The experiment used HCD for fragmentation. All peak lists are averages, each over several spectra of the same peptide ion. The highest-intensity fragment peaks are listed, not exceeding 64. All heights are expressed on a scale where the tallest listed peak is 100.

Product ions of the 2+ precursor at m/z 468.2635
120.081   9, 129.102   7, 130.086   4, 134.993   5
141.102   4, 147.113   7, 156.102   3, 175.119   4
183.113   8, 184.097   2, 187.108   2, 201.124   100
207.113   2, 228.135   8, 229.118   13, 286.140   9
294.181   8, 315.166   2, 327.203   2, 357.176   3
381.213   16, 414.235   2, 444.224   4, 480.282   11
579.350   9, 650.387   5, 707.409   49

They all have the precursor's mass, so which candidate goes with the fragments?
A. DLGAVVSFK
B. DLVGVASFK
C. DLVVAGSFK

The peptide is DLGAVVSFK (A).

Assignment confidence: near certain
Assigned peaks: F immonium (120.08) | y1-H2O (129.10) | y1-NH3 (130.09) | y1 (147.11) | int. VS (187.11) | a2 (201.12) | int. GAV (228.14) | b2 (229.12) | b3 (286.14) | y2 (294.18) | int. GAVV (327.20) | b4 (357.18) | y3 (381.21) | y4 (480.28) | y5 (579.35) | y6 (650.39) | y7 (707.41)